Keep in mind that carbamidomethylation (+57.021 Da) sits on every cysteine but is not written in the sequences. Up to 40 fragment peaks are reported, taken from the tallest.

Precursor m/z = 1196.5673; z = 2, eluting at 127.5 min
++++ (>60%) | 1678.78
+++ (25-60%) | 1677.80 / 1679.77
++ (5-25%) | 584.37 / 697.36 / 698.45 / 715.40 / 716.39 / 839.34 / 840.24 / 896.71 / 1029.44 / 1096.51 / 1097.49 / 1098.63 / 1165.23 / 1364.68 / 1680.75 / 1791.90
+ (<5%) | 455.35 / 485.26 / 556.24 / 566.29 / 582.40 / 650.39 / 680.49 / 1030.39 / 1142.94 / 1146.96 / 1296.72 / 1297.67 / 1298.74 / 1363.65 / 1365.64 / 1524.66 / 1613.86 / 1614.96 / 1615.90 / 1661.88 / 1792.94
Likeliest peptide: ESATGGVIPGCGPLPM[+15.9949]SDGLFWK - 60%
Fragment matches:
485.26 b6-H2O
584.37 b7-H2O
650.39 y5
697.36 b8-H2O
715.40 b8
716.39 b8 isotope
839.34 y15++
1029.44 b11
1030.39 b11 isotope
1096.51 y9
1097.49 y9 isotope
1296.72 b14
1363.65 y12
1677.80 y15

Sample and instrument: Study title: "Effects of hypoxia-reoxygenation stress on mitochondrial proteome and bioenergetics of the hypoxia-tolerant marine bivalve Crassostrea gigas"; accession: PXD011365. Sample origin: Magallana gigas. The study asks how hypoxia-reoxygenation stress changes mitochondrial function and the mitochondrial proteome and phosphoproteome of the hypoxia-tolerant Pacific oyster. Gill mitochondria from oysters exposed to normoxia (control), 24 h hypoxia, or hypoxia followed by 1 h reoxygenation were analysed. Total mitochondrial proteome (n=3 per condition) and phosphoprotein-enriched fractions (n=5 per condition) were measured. Sample details: material: gill mitochondria; extract: phosphoprotein-enriched mitochondrial proteins. Proteins were subjected to digestion with trypsin. These are CID spectra. Fragment m/z values are accurate only to about 0.5.